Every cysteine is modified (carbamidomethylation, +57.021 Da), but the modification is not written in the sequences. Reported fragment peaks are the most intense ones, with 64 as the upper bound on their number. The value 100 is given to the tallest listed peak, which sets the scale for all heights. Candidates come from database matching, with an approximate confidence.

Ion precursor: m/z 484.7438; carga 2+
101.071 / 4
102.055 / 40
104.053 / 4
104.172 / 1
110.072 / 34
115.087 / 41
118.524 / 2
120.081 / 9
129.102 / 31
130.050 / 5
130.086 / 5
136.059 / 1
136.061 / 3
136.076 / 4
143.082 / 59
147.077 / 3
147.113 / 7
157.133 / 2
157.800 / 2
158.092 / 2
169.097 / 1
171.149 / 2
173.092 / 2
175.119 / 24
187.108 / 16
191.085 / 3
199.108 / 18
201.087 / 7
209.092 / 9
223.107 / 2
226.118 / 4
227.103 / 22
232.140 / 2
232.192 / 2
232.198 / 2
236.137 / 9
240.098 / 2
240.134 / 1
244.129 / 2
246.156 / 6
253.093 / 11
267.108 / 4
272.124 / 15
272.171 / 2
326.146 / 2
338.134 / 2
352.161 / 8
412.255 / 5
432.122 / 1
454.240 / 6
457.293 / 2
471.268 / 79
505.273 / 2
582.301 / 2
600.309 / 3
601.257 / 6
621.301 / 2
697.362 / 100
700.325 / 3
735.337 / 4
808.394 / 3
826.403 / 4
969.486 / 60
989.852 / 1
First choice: AAEPEPQAR, probability 99%
PTMs: none; Elemental formula: C40H65N13O15; Mass error: +0.8 ppm; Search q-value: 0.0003; From protein: Mitochondrial genome maintenance exonuclease 1 (Mgme1, Q9CXC3); Position in protein: 85-93; Taxon: Mus musculus; Order not fixed by the main ion series: P6-Q7
Marked peaks: 697.362 (y6) | 471.268 (y4) | 143.082 (b2) | 115.087 (a2) | 102.055 (imm(E)) | 175.119 (y1) | 227.103 (EP internal) | 199.108 (EP-CO internal) | 272.124 (b3) | 236.137 (y4(2+)) | 209.092 (EP-H2O internal) | 201.087 (AE internal) | 454.240 (y4-NH3) | 246.156 (y2) | 101.071 (imm(Q)) | 226.118 (PQ internal) | 826.403 (y7) | 600.309 (y5) | 808.394 (y7-H2O) | 244.129 (a3) | 158.092 (y1-NH3) | 582.301 (y5-H2O) | 173.092 (AE-CO internal)

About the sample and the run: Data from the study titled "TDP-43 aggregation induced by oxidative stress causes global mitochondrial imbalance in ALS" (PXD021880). Organism(s): Mus musculus. Proteins were proteolysed with trypsin. What were the spectra measured on? Q Exactive HF. The peak lists were processed by MaxQuant, which moves fragments of known charge to their 1+ m/z.